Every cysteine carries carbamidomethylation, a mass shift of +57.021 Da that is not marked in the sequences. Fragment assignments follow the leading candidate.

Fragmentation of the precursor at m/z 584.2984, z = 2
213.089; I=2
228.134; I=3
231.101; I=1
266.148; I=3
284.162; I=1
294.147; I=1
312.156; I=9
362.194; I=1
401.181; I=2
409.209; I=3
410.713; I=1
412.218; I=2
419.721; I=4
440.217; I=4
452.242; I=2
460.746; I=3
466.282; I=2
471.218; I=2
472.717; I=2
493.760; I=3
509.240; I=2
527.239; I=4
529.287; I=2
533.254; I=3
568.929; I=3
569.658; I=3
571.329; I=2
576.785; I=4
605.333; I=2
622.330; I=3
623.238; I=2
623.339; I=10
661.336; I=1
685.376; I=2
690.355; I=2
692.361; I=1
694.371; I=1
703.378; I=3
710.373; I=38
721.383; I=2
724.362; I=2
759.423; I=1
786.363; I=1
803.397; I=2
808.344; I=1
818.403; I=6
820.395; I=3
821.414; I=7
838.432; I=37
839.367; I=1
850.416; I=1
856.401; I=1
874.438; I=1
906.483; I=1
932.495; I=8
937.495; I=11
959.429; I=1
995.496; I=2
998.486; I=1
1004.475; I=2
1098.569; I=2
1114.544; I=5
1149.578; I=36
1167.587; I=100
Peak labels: 213.089 -> b2-H2O | 231.101 -> b2 | 312.156 -> b3-H2O | 409.209 -> y3 | 410.713 -> y6-H2O++ | 419.721 -> y6++ | 440.217 -> b4-H2O | 460.746 -> y7-NH3++ | 527.239 -> b5-H2O | 605.333 -> y4-H2O | 623.339 -> y4 | 692.361 -> y5-H2O | 710.373 -> y5 | 821.414 -> y6-NH3 | 838.432 -> y6 | 856.401 -> b7-H2O | 937.495 -> y7 | 1004.475 -> b8-NH3 | 1167.587 -> prec
Putative IDs: {"ETVQSK[+86.0368]DFK": 0.90}
Modified residues: hydroxyisobutyrylation on K6
Explained intensity: 64%
Cleavages seen: 5 of 8
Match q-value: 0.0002
Source protein: Filamin A-interacting protein 1-like (Filip1l, Q6P6L0)
Position in protein: 404-412
Neutral mass: 1166.582 Da
Order not shown by the fragments: E1-T2, D7-K9

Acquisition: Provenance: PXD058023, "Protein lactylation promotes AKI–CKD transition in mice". The origin of the sample is Mus musculus. Conditions of this sample: material: kidney. Protease for the digest: trypsin. Run on timsTOF Pro. The peak lists were processed by MaxQuant, which moves fragments of known charge to their 1+ m/z.